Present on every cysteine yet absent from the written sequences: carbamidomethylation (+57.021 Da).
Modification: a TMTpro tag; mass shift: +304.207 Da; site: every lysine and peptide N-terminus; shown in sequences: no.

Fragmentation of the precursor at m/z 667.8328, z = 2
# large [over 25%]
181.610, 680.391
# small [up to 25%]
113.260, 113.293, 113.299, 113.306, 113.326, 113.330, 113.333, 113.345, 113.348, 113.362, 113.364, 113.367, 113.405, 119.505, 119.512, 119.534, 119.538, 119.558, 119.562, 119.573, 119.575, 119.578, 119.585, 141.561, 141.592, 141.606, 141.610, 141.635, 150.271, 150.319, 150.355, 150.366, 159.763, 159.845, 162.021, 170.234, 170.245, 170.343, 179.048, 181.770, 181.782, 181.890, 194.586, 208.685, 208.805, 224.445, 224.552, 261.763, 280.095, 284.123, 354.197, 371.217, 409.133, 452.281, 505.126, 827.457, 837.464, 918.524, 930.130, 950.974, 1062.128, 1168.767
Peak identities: 179.048 y1 | 280.095 y2 | 452.281 b1 | 680.391 b3 | 827.457 b4
Peptide candidates:
- FIDFIDTC | 0.70

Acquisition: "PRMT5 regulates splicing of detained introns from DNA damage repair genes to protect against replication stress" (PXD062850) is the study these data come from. Material from Homo sapiens was analysed. Sample conditions: material: Merkel cell carcinoma cells. Digestion enzyme: trypsin. Note that the data were acquired on Orbitrap Eclipse with HCD fragmentation.